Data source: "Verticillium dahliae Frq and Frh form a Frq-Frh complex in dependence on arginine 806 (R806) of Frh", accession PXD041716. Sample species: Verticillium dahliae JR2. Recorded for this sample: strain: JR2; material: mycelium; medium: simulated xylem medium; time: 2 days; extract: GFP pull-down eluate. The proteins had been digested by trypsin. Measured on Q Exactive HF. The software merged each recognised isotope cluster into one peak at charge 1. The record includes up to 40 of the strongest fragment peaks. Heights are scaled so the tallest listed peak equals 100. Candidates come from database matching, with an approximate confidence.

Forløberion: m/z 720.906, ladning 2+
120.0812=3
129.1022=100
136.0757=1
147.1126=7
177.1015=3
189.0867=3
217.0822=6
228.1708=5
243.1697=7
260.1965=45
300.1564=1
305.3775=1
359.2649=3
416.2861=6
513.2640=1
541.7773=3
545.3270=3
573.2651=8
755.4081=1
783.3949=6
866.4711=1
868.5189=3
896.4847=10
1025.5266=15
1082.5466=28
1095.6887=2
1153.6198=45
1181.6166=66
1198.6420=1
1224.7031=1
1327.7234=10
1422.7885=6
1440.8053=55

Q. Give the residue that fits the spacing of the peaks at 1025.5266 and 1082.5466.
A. The step is 57.0200; glycine (G) has residue mass 57.0215 and matches it.

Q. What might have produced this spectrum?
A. SEEARPIIEGVKI
Probability correct: 0.99

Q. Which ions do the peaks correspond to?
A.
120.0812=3 none
129.1022=100 none
136.0757=1 none
147.1126=7 none
177.1015=3 none
189.0867=3 a2
217.0822=6 b2
228.1708=5 internal VK
243.1697=7 y2-NH3
260.1965=45 y2
300.1564=1 internal IEG
305.3775=1 none
359.2649=3 y3
416.2861=6 y4
513.2640=1 b9++
541.7773=3 b10++
545.3270=3 y5
573.2651=8 b5
755.4081=1 a7
783.3949=6 b7
866.4711=1 none
868.5189=3 none
896.4847=10 b8
1025.5266=15 b9
1082.5466=28 b10
1095.6887=2 y10
1153.6198=45 a11
1181.6166=66 b11
1198.6420=1 none
1224.7031=1 none
1327.7234=10 none
1422.7885=6 none
1440.8053=55 precursor

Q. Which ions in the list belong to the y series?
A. y2, y3, y4, y5 and y10.

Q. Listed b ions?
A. b2, b5, b7, b8, b9, b10 and b11.